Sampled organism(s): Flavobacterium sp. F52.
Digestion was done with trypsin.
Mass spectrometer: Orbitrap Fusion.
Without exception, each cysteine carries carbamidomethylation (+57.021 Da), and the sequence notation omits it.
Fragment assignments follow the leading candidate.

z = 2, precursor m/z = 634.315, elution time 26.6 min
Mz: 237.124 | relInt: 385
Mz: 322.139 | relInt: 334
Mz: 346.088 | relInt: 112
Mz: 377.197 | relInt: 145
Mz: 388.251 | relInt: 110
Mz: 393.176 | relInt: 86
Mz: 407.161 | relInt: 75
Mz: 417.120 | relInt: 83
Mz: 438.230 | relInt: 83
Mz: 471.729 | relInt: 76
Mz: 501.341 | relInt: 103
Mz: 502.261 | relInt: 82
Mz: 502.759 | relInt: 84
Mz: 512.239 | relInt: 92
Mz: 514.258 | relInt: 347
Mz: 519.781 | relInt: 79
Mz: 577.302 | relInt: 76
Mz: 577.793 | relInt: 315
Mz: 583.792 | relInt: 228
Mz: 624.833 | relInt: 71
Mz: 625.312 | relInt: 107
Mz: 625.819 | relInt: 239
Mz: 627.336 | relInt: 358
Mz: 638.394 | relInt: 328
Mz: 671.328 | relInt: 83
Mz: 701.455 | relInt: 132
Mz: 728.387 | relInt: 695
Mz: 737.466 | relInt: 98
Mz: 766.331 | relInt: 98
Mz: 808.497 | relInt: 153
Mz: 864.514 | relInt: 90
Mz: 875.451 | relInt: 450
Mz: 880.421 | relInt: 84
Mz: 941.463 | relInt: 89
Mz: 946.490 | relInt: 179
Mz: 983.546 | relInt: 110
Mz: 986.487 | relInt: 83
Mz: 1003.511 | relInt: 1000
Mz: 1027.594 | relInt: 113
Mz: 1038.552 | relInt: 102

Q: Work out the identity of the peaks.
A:
237.124,a2
322.139,b3
377.197,y3
393.176,b4
438.230,y7 2+
502.261,y9 2+
502.759,y9 2+ isotope
514.258,y4
583.792,y10 2+
625.312,p-H2O 2+
627.336,y5
728.387,y6
875.451,y7
946.490,y8
986.487,y9-NH3
1003.511,y9

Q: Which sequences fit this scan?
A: {"TYGAFTIHAMR": 0.99}
Probably mixed in: LDDDAVHLLQK (2+, m/z 633.84): y4 501.341, y5 638.394, y6 737.466, b7 766.331, y7 808.497, y9 1038.552